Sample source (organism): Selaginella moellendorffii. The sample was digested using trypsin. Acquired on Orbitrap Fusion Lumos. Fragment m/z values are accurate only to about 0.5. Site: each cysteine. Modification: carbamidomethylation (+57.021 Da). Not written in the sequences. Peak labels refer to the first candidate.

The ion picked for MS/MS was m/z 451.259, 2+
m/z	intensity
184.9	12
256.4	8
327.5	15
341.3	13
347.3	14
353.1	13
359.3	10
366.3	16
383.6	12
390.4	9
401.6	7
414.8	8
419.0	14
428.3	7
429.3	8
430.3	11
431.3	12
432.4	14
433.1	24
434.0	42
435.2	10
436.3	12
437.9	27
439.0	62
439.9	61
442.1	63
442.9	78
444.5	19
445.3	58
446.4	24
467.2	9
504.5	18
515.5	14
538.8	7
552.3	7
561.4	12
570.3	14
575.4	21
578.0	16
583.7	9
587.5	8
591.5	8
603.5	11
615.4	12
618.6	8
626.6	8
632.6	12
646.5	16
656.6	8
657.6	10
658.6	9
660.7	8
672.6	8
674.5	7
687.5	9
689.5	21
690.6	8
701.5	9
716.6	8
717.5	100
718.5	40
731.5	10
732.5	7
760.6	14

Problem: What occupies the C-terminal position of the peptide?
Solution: That is arginine (R).

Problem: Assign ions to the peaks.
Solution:
y3 +TAR: 347.3
y4 +V: 446.4
y5 +E: 575.4
y6 +A: 646.5
y7 +A: 717.5
y7(2+): 359.3
b3 +AIA: 256.4
b7: 656.6
p-18(2+): 442.1
y7 isotope: 718.5

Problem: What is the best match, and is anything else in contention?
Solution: AIAAEVTAR 99%

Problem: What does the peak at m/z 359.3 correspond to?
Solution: m/z 359.3, ion y7(2+), the last 7 residues (AAEVTAR), charge 2+.

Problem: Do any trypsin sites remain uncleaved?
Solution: Count: 0.